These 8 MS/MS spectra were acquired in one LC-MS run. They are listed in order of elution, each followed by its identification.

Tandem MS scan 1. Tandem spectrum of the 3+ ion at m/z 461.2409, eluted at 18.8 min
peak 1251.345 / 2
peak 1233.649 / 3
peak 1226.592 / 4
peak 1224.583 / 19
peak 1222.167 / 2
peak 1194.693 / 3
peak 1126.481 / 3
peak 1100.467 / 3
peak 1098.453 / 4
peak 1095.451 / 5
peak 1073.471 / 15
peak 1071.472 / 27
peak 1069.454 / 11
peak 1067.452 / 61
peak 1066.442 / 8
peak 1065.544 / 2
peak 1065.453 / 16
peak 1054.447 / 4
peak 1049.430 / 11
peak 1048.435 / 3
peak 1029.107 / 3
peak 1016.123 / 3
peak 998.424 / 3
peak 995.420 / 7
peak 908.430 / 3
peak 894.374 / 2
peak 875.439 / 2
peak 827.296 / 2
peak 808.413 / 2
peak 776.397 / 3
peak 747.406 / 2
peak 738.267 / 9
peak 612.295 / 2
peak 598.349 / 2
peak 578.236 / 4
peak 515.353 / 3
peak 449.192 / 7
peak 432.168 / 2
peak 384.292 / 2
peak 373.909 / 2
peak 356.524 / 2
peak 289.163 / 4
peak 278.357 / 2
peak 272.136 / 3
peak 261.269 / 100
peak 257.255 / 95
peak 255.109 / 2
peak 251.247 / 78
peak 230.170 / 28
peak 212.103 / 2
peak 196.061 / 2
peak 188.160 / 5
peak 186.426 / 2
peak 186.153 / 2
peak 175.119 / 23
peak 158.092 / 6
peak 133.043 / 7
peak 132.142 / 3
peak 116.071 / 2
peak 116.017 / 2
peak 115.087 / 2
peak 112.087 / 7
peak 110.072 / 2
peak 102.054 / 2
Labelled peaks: 175.119 -> y1+ +R | 289.163 -> y2+ +N | 449.192 -> y3+ +C[Carbamidomethyl] | 578.236 -> y4+ +E | 738.267 -> y5+ +C[Carbamidomethyl] | 158.092 -> y1-NH3+ | 272.136 -> y2-NH3+ | 432.168 -> y3-NH3+ | 102.054 -> E immonium | 112.087 -> R-NH3 immonium | 133.043 -> C(cam) immonium | 230.170 -> cleaved tag
Possible peptides: {"[TMT6plex]-GK[TMT6plex]C[Carbamidomethyl]EC[Carbamidomethyl]NR": "probable"}
Chemical formula: C49[13C]8H98N16[15N]2O17S2; Calculated mass: 1380.7008 Da; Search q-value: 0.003; Neutral mass: 1380.701 Da; Residues the ladder does not order: G1-K2

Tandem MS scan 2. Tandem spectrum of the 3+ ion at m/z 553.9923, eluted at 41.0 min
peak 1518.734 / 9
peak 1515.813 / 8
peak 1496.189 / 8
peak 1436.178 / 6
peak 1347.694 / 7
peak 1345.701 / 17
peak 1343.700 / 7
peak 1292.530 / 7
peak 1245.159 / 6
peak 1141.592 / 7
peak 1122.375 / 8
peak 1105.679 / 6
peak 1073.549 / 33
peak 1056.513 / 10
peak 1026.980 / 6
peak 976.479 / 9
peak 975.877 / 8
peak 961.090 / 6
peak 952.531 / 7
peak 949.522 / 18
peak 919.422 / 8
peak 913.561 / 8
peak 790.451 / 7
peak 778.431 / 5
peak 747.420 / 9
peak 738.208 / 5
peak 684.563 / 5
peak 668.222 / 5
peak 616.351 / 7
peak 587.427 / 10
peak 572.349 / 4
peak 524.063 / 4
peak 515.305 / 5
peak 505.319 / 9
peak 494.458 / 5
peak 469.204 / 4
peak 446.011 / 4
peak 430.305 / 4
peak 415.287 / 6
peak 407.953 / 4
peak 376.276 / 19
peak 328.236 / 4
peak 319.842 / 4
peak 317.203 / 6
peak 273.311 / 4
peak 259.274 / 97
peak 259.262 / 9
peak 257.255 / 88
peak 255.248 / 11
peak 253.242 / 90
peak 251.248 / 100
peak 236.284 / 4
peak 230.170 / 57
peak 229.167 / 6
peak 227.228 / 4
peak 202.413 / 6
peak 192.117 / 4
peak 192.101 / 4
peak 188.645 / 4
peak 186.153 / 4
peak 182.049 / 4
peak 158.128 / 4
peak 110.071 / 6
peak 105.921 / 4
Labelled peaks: 376.276 -> y1+ +K[TMT6plex] | 188.645 -> y1++ | 505.319 -> y2+ +E | 747.420 -> y4+ +NQ | 976.479 -> y6+ +ND | 1073.549 -> y7+ +P | 587.427 -> b1+ +[TMT6plex]-K[TMT6plex] | 913.561 -> b4+ +PND | 616.351 -> y3-NH3+ | 1056.513 -> y7-NH3+ | 230.170 -> cleaved tag
Possible peptides: {"[TMT6plex]-K[TMT6plex]PNDNQEK[TMT6plex]": "probable"}
Chemical formula: C63[13C]12H125N16[15N]3O22; Calculated mass: 1658.9560 Da; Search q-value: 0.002; Neutral mass: 1658.955 Da; Residues the ladder does not order: N3-D4, N5-Q6

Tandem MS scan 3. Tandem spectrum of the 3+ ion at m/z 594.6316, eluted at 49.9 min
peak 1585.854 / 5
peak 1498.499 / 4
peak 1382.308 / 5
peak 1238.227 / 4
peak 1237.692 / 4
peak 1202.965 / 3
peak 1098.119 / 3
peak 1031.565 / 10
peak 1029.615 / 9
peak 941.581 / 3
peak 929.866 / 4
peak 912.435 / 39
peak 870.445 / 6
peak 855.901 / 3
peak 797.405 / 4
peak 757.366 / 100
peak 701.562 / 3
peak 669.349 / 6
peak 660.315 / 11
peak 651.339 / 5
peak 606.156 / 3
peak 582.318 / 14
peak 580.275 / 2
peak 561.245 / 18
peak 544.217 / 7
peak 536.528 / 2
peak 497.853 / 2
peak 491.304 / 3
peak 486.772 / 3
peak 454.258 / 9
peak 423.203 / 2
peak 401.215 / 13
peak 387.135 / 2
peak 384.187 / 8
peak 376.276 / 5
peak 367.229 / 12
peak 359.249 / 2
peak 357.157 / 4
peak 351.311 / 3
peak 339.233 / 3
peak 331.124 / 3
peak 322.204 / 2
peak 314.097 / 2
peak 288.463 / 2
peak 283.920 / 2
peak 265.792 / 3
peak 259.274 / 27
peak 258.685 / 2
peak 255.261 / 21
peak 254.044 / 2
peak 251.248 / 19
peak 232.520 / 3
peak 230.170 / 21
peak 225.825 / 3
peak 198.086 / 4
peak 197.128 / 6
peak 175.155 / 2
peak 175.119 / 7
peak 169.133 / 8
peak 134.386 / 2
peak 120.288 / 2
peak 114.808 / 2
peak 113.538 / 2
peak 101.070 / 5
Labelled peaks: 175.119 -> y1+ +R | 401.215 -> y3+ +PE | 561.245 -> y4+ +C[Carbamidomethyl] | 660.315 -> y5+ +V | 757.366 -> y6+ +P | 870.445 -> y7+ +I | 367.229 -> b1+ +[TMT6plex]-H | 454.258 -> b2+ +S | 582.318 -> b3+ +Q | 669.349 -> b4+ +S | 797.405 -> b5+ +Q | 912.435 -> b6+ +D | 384.187 -> y3-NH3+ | 544.217 -> y4-NH3+ | 651.339 -> b4-H2O+ | 339.233 -> a1+ | 169.133 -> int. PV-CO | 197.128 -> int. PV | 331.124 -> int. SQD | 357.157 -> int. PVC[Carbamidomethyl] | 387.135 -> int. C[Carbamidomethyl]PE | 101.070 -> Q immonium | 230.170 -> cleaved tag
Possible peptides: {"[TMT6plex]-HSQSQDIPVC[Carbamidomethyl]PER": "confident"}
Chemical formula: C71[13C]4H121N22[15N]O25S; Calculated mass: 1780.8729 Da; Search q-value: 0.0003; Neutral mass: 1780.873 Da; Residues the ladder does not order: P11-E12

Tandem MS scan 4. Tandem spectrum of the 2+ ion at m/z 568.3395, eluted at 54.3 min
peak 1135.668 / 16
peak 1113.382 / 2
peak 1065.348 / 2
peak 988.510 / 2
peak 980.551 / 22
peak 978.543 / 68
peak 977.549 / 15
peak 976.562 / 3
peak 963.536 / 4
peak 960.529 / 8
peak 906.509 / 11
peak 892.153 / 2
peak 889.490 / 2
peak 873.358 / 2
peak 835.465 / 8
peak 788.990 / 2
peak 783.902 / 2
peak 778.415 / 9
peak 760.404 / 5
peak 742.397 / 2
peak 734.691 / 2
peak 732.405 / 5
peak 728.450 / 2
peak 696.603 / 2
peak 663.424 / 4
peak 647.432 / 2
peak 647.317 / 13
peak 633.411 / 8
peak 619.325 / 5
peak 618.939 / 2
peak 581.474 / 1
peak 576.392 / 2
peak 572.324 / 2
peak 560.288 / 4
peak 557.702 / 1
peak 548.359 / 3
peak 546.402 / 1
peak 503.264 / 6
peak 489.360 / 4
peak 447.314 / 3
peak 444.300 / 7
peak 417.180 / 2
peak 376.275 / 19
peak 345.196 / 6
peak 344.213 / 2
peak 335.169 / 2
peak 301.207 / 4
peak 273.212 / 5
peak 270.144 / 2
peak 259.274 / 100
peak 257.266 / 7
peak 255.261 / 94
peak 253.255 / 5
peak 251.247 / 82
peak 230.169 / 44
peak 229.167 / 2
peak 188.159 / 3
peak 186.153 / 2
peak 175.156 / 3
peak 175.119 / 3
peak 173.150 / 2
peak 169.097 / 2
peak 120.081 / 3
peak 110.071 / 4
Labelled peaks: 376.275 -> y1+ +K[TMT6plex] | 489.360 -> y2+ +I | 576.392 -> y3+ +S | 633.411 -> y4+ +G | 835.465 -> y6+ +SD | 301.207 -> b1+ +[TMT6plex]-A | 503.264 -> b3+ +SD | 560.288 -> b4+ +G | 647.317 -> b5+ +S | 760.404 -> b6+ +I | 742.397 -> b6-H2O+ | 273.212 -> a1+ | 619.325 -> a5+ | 732.405 -> a6+ | 1135.668 -> prec+ | 230.169 -> cleaved tag
Possible peptides: {"[TMT6plex]-ASDGSIK[TMT6plex]": "probable"}
Chemical formula: C43[13C]8H88N10[15N]2O16; Calculated mass: 1134.6650 Da; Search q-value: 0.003; Neutral mass: 1134.664 Da; Residues the ladder does not order: S2-D3

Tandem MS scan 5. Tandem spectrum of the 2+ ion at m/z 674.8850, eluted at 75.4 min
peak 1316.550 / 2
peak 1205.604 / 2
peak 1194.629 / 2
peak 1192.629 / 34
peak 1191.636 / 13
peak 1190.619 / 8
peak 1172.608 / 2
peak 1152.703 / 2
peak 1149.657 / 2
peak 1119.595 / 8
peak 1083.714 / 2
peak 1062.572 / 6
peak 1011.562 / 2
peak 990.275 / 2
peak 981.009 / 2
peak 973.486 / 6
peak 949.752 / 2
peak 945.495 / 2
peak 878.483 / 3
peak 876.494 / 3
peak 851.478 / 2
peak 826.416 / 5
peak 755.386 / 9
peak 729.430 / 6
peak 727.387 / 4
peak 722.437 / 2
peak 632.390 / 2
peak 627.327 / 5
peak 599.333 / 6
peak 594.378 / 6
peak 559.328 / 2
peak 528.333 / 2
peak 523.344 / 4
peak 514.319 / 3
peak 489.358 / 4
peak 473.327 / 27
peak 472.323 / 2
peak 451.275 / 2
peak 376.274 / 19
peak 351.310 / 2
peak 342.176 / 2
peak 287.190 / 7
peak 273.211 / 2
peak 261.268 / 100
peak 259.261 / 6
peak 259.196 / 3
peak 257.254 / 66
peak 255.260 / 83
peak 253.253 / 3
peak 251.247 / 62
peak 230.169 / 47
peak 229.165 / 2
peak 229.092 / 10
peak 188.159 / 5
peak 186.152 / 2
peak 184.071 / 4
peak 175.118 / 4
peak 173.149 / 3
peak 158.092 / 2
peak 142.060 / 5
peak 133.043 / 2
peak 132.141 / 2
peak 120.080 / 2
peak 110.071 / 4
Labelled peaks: 376.274 -> y1+ +K[TMT6plex] | 523.344 -> y2+ +F | 594.378 -> y3+ +A | 722.437 -> y4+ +Q | 851.478 -> y5+ +E | 1062.572 -> y7+ +PN | 287.190 -> b1+ +[TMT6plex]-G | 627.327 -> b4+ +PNE | 755.386 -> b5+ +Q | 826.416 -> b6+ +A | 973.486 -> b7+ +F | 259.196 -> a1+ | 599.333 -> a4+ | 727.387 -> a5+ | 945.495 -> a7+ | 120.080 -> F immonium | 230.169 -> cleaved tag
Possible peptides: {"[TMT6plex]-GPNEQAFK[TMT6plex]": "probable"}
Chemical formula: C55[13C]8H99N13[15N]2O17; Calculated mass: 1347.7552 Da; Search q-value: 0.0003; Neutral mass: 1347.755 Da; Residues the ladder does not order: P2-N3

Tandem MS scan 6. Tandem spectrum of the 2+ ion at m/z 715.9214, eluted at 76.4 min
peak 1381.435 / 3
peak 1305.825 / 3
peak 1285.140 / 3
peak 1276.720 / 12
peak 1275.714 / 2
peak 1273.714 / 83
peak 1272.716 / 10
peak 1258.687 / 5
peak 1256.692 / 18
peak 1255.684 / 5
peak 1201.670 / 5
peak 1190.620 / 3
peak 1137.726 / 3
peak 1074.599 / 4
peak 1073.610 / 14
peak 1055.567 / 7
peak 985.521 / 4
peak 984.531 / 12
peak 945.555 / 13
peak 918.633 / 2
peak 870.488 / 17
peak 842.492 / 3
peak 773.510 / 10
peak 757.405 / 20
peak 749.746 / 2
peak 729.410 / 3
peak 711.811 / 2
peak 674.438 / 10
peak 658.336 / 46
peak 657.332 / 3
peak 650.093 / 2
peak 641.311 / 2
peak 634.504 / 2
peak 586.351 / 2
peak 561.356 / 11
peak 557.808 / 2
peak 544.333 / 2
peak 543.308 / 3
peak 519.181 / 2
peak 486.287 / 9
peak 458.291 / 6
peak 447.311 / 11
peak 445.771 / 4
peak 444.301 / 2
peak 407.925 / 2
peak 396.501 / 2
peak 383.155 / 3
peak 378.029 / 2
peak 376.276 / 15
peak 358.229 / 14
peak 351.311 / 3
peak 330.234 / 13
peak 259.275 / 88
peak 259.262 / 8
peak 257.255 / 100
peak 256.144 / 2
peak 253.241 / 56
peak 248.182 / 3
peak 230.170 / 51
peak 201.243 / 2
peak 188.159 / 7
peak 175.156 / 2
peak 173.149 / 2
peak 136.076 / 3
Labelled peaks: 376.276 -> y1+ +K[TMT6plex] | 447.311 -> y2+ +A | 561.356 -> y3+ +N | 674.438 -> y4+ +L | 773.510 -> y5+ +V | 945.555 -> y7+ +GD | 1073.610 -> y8+ +Q | 358.229 -> b1+ +[TMT6plex]-Q | 486.287 -> b2+ +Q | 543.308 -> b3+ +G | 658.336 -> b4+ +D | 757.405 -> b5+ +V | 870.488 -> b6+ +L | 984.531 -> b7+ +N | 1055.567 -> b8+ +A | 544.333 -> y3-NH3+ | 641.311 -> b4-NH3+ | 330.234 -> a1+ | 458.291 -> a2+ | 729.410 -> a5+ | 842.492 -> a6+ | 230.170 -> cleaved tag
Possible peptides: {"[TMT6plex]-QQGDVLNAK[TMT6plex]": "confident"}
Chemical formula: C56[13C]8H109N15[15N]2O19; Calculated mass: 1429.8295 Da; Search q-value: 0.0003; Neutral mass: 1429.828 Da; Residues the ladder does not order: none

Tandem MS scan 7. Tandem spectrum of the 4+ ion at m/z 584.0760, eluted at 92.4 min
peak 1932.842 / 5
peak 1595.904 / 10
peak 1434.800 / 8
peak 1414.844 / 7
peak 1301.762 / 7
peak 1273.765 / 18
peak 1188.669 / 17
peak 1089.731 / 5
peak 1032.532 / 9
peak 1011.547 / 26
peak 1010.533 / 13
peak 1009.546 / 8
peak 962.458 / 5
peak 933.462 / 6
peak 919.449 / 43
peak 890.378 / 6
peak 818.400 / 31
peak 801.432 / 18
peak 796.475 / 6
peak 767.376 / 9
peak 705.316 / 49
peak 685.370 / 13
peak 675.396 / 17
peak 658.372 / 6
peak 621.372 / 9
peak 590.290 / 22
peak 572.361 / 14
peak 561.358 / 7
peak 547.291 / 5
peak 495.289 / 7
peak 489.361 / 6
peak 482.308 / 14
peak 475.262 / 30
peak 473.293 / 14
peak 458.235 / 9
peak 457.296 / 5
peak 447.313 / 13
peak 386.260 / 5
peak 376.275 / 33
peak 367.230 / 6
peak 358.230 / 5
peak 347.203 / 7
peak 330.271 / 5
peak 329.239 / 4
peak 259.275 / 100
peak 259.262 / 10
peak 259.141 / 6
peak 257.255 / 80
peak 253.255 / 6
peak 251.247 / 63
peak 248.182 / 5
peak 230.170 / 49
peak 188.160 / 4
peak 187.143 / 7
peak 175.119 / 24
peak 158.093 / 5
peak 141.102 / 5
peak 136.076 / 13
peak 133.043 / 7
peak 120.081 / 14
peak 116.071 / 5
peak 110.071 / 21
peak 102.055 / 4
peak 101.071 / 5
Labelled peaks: 175.119 -> y1+ +R | 347.203 -> y3+ +AT | 475.262 -> y4+ +Q | 590.290 -> y5+ +D | 705.316 -> y6+ +D | 818.400 -> y7+ +L | 919.449 -> y8+ +T | 1032.532 -> y9+ +L | 1188.669 -> b6+ | 1301.762 -> b7+ +I | 1414.844 -> b8+ +L | 158.093 -> y1-NH3+ | 259.141 -> y2-NH3+ | 458.235 -> y4-NH3+ | 1273.765 -> a7+ | 101.071 -> Q immonium | 230.170 -> cleaved tag
Possible peptides: {"[TMT6plex]-K[TMT6plex]DRTDNILTLDDQATR": "confident"}
Chemical formula: C92[13C]8H171N27[15N]2O34; Calculated mass: 2332.2752 Da; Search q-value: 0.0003; Neutral mass: 2332.275 Da; Residues the ladder does not order: K1-N6, A14-T15

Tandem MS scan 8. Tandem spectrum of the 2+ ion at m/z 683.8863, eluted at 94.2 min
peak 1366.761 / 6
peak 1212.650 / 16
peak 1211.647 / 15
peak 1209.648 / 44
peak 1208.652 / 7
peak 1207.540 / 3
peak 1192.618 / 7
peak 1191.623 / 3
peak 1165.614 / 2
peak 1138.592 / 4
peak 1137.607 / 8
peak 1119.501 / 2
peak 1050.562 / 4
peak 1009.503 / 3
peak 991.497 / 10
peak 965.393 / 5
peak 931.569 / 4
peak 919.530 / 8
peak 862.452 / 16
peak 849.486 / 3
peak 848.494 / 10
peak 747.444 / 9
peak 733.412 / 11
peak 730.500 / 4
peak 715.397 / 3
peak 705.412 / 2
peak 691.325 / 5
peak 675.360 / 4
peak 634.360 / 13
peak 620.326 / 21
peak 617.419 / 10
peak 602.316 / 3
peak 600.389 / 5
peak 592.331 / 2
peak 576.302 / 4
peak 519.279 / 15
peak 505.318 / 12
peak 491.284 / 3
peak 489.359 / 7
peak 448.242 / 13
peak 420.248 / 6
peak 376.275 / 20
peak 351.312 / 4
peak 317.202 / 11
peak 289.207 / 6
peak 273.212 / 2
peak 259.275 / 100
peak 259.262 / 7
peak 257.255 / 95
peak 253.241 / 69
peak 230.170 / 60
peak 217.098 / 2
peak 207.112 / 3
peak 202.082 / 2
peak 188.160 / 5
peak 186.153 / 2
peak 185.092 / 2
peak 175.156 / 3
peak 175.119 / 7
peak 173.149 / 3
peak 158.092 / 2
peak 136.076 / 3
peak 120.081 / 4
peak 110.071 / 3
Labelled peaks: 376.275 -> y1+ +K[TMT6plex] | 505.318 -> y2+ +E | 634.360 -> y3+ +E | 747.444 -> y4+ +L | 848.494 -> y5+ +T | 919.530 -> y6+ +A | 1050.562 -> y7+ +M | 317.202 -> b1+ +[TMT6plex]-S | 448.242 -> b2+ +M | 519.279 -> b3+ +A | 620.326 -> b4+ +T | 733.412 -> b5+ +L | 862.452 -> b6+ +E | 991.497 -> b7+ +E | 602.316 -> b4-H2O+ | 715.397 -> b5-H2O+ | 289.207 -> a1+ | 420.248 -> a2+ | 491.284 -> a3+ | 592.331 -> a4+ | 705.412 -> a5+ | 1366.761 -> prec+ | 230.170 -> cleaved tag
Possible peptides: {"[TMT6plex]-SMATLEEK[TMT6plex]": "confident"}
Chemical formula: C53[13C]8H105N11[15N]2O19S; Calculated mass: 1365.7579 Da; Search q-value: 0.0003; Neutral mass: 1365.758 Da; Residues the ladder does not order: none

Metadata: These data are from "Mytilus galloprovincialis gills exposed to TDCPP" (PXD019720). Organism(s): Mytilus galloprovincialis. Conditions of this sample: run type: fraction series; material: gills; mixed conditions: control, solvent control (acetone) and TDCPP 10 µg/L at 7 and 28 days; extract: high pH reversed-phase peptide fraction; fraction: fraction 4. For digestion, trypsin was used. Recorded on LTQ Orbitrap Elite.